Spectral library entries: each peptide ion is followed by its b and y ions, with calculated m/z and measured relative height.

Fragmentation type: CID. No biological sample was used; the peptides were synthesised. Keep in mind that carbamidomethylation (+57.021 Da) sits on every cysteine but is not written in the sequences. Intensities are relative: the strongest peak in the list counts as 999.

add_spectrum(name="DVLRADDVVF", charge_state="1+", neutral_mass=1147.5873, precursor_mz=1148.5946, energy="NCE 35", mz=[484.2878, 555.3250, 670.3519, 785.3788, 821.4152, 884.4472, 934.4993, 983.5156, 1033.5676], y=[50, 90, 470, 999, 20, 120, 30, 210, 539], ion=["b4", "b5", "b6", "b7", "y7", "b8", "y8", "b9", "y9"])

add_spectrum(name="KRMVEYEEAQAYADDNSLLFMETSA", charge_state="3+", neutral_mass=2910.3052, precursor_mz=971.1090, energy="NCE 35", mz=[407.1772, 468.7340, 515.3123, 533.2553, 538.2177, 568.7739, 632.8032, 644.3549, 668.3217, 685.2861, 749.8534, 785.3719, 798.3702, 807.4182, 842.8854, 900.3989, 911.4543, 936.4608, 957.4203, 998.4863, 1000.9363, 1057.4784, 1065.5034, 1112.5293, 1114.0204, 1136.5405, 1187.5547, 1227.5562, 1253.0748, 1264.5990, 1317.5962, 1335.6361, 1342.5831, 1368.1200, 1392.1124, 1411.6360, 1413.6202, 1569.7366, 1576.6836, 1647.7207, 1775.7793, 1846.8164], y=[30, 30, 30, 60, 60, 70, 310, 60, 390, 130, 769, 450, 110, 80, 250, 210, 80, 639, 60, 30, 110, 300, 60, 50, 999, 50, 929, 30, 310, 20, 589, 20, 80, 420, 20, 30, 180, 20, 110, 60, 30, 10], ion=["y4", "b7++", "b4", "b8++", "y5", "b9++", "b10++", "b5", "b11++", "y6", "b12++", "b13++", "y7", "b6", "b14++", "b15++", "y8", "b7", "b16++", "y9", "b17++", "b18++", "b8", "y10", "b19++", "b9", "b20++", "y11", "b21++", "b10", "b22++", "b11", "y12", "b23++", "y24++", "b24++", "y13", "b13", "y14", "y15", "y16", "y17"])

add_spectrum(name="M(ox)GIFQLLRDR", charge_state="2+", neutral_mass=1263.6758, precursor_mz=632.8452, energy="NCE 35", mz=[205.0641, 290.1459, 318.1482, 400.7405, 446.2470, 465.2166, 474.2747, 530.8167, 559.3311, 593.2752, 672.4152, 706.3593, 800.4737, 819.4433, 947.5421, 975.5444, 1090.5714, 1117.6477], y=[20, 90, 80, 40, 40, 20, 50, 60, 50, 50, 30, 10, 40, 50, 30, 50, 999, 20], ion=["b2", "y2", "b3", "y6++", "y3", "b4", "y7++", "y8++", "y4", "b5", "y5", "b6", "y6", "b7", "y7", "b8", "b9", "y9"])

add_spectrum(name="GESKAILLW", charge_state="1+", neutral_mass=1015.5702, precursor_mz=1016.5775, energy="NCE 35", mz=[402.1983, 473.2354, 586.3195, 699.4036, 743.4814, 812.4876, 830.5134], y=[20, 50, 210, 350, 20, 999, 90], ion=["b4", "b5", "b6", "b7", "y6", "b8", "y7"])

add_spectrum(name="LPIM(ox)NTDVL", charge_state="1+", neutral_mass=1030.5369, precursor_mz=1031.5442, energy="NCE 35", mz=[471.2636, 561.2878, 585.3065, 686.3542, 708.3232, 801.3811, 821.4073, 900.4495, 918.4601], y=[120, 10, 90, 140, 110, 729, 40, 999, 150], ion=["b4", "y5", "b5", "b6", "y6", "b7", "y7", "b8", "y8"])

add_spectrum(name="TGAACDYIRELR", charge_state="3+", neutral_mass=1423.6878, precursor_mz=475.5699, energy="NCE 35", mz=[159.0764, 230.1135, 301.1506, 425.2507, 461.1813, 482.7642, 562.7795, 576.2083, 598.2980, 633.8166, 662.3273, 852.3557], y=[90, 90, 30, 80, 30, 40, 390, 20, 490, 999, 430, 10], ion=["b2", "b3", "b4", "y6++", "b5", "y7++", "y8++", "b6", "y9++", "y10++", "y11++", "b8"])

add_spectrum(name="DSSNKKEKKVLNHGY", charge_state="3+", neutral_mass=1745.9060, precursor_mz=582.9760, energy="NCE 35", mz=[182.0812, 239.1026, 376.1616, 404.1412, 415.7296, 459.2380, 479.7771, 490.2045, 523.2855, 532.2361, 572.8196, 603.2885, 608.3458, 629.3617, 660.3311, 672.3933, 686.3832, 702.3569, 729.4148, 754.9126, 772.9308, 783.4233, 789.3737, 830.4519, 917.4687], y=[67, 233, 166, 33, 266, 500, 732, 233, 999, 133, 466, 200, 166, 166, 200, 166, 333, 466, 166, 866, 233, 233, 333, 300, 100], ion=["y1", "y2", "y3", "b4", "y7++", "b8++", "y8++", "y4", "b9++", "b5", "b10++", "y5", "y10++", "b11++", "b6", "y11++", "b12++", "y6", "y12++", "b13++", "y13++", "b14++", "b7", "y7", "b8"])

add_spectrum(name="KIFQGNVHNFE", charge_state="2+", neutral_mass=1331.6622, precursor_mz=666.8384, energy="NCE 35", mz=[242.1863, 295.1288, 389.2547, 409.1718, 462.7561, 472.7147, 517.3133, 519.7776, 546.2307, 574.3348, 593.3118, 602.7909, 645.2991, 688.3777, 759.3420, 787.4461, 816.3635, 924.5050, 944.4221, 1038.5480, 1091.4905, 1204.5746], y=[30, 50, 40, 60, 120, 30, 30, 999, 240, 10, 729, 40, 50, 20, 50, 210, 170, 410, 70, 80, 280, 110], ion=["b2", "y2", "b3", "y3", "b8++", "y8++", "b4", "b9++", "y4", "b5", "b10++", "y10++", "y5", "b6", "y6", "b7", "y7", "b8", "y8", "b9", "y9", "y10"])

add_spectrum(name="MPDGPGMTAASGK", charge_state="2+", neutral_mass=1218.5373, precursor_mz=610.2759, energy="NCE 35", mz=[204.1343, 229.1005, 291.1663, 344.1275, 362.2034, 401.1489, 410.2051, 433.2405, 438.7158, 496.2293, 498.2017, 534.2882, 544.7557, 555.2231, 665.3287, 686.2637, 722.3502, 787.3113, 819.4029, 858.3484, 876.4244, 929.3856, 991.4513, 1016.4176, 1073.4391, 1088.5040], y=[20, 30, 50, 80, 40, 80, 80, 40, 40, 30, 20, 130, 999, 30, 60, 30, 40, 10, 260, 30, 260, 30, 230, 20, 40, 140], ion=["y2", "b2", "y3", "b3", "y4", "b4", "y9++", "y5", "y10++", "y11++", "b5", "y6", "y12++", "b6", "y7", "b7", "y8", "b8", "y9", "b9", "y10", "b10", "y11", "b11", "b12", "y12"])

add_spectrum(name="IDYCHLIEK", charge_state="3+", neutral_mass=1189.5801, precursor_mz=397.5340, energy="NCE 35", mz=[147.1128, 229.1183, 251.6654, 320.1949, 345.1392, 389.2395, 392.1816, 481.7419, 502.3235, 522.7446, 539.2553, 639.3824, 799.4131], y=[10, 130, 40, 20, 20, 40, 50, 739, 30, 20, 999, 30, 10], ion=["y1", "b2", "y4++", "y5++", "b5++", "y3", "b3", "y7++", "y4", "b8++", "y8++", "y5", "y6"])

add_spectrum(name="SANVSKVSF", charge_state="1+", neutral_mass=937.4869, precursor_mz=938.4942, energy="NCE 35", mz=[372.1878, 459.2198, 480.2816, 567.3137, 587.3148, 666.3821, 686.3832, 773.4152, 780.4250], y=[80, 100, 70, 110, 130, 30, 999, 380, 70], ion=["b4", "b5", "y4", "y5", "b6", "y6", "b7", "b8", "y7"])

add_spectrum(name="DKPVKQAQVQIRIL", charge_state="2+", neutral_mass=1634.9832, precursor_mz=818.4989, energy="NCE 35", mz=[401.2871, 435.2820, 440.2504, 514.3712, 568.3453, 598.8773, 642.4297, 648.4115, 696.4039, 741.4981, 752.9515, 760.9854, 767.4410, 869.5567, 895.4996, 940.5938, 994.5680, 1068.6523, 1122.6266, 1196.7473, 1235.7107, 1295.8158, 1392.8685], y=[60, 10, 20, 40, 40, 100, 100, 20, 529, 80, 150, 999, 20, 90, 20, 170, 40, 260, 20, 110, 40, 20, 50], ion=["y3", "y7++", "b4", "y4", "b5", "y10++", "y5", "y11++", "b6", "y6", "b13++", "y13++", "b7", "y7", "b8", "y8", "b9", "y9", "b10", "y10", "b11", "y11", "y12"])